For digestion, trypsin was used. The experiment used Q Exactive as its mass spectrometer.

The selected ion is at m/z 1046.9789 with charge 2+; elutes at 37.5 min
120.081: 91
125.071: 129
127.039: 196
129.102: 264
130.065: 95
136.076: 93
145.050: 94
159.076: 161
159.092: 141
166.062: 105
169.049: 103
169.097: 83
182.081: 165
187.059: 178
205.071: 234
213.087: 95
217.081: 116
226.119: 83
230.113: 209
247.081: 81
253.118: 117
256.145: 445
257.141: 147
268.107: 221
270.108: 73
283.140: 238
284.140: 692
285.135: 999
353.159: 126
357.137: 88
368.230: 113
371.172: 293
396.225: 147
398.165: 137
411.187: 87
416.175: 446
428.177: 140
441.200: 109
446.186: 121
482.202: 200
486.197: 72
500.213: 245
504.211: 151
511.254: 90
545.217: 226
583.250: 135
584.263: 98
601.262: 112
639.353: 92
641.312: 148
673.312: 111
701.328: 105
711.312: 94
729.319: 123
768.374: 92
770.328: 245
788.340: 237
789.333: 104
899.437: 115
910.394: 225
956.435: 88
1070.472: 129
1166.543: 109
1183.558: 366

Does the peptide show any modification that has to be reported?
Nope.

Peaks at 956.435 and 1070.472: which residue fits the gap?
Observed 114.037, residue mass 114.043, matched to asparagine (N).

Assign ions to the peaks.
120.081: Imm-F
136.076: Imm-Y
159.092: Imm-W
182.081: y1
230.113: internal TGA
253.118: y2
257.141: a2
283.140: internal PAN
285.135: b2
353.159: internal PWS-18
371.172: internal PWS
396.225: internal PANI
398.165: b3-18
411.187: y4
416.175: b3
500.213: internal PWSE
504.211: internal MEKD
545.217: b4
601.262: internal PWSET
673.312: b5
770.328: b6-18
788.340: b6
910.394: y8
956.435: b8
1070.472: b9
1183.558: b10

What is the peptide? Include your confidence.
FHMEKDPANIPWSETGAY (prob. 99%)

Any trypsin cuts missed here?
It contains 1, located after K5.

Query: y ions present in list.
y1, y2, y4 and y8.

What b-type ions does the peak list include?
b2, b3, b4, b5, b6, b8, b9 and b10.